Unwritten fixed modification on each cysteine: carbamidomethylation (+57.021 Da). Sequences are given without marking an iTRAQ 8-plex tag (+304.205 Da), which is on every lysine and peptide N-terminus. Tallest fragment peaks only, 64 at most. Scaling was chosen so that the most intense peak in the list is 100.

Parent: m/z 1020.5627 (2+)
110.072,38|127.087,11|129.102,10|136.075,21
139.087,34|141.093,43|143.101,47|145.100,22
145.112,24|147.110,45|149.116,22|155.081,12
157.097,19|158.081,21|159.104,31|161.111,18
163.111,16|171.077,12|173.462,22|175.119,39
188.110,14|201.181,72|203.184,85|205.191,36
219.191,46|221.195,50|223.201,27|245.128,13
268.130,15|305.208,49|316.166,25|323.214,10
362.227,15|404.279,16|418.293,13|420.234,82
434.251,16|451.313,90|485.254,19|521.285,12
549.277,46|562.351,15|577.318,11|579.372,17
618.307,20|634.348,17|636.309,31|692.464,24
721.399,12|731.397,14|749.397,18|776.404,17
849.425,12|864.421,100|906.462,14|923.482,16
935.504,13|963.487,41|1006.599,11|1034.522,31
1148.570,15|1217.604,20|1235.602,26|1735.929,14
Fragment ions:
451.313,y1
579.372,y2
692.464,y3
1006.599,y6
420.234,b1
549.277,b2
636.309,b3
749.397,b4
864.421,b5
963.487,b6
1034.522,b7
1148.570,b8
1235.602,b9
562.351,y2-NH3
618.307,b3-H2O
731.397,b4-H2O
1217.604,b9-H2O
521.285,a2
721.399,a4
305.208,intact tag
Suggested sequence: DESLDVANSILQK [high]
Molecular formula: C74[13C]14H150N22[15N]2O30
Calculated mass: 2039.1360 Da
Precursor error: -12.3 ppm
Share of listed intensity explained: 38%
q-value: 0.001
Precursor neutral mass: 2039.111 Da

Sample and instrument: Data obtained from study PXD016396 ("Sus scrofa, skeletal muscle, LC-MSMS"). The material is from Sus scrofa domesticus. Sample conditions: run type: fraction series; strain: Duroc x Landrace x Large White crossbred; material: longissimus dorsi skeletal muscle; multiplexed diets: control (1.31% lysine), lysine deficiency (0.83% lysine), lysine rescue, pooled reference; fraction: 12. Peptides were generated by digestion with trypsin. The measurements used Orbitrap Fusion as the mass spectrometer and HCD for fragmentation.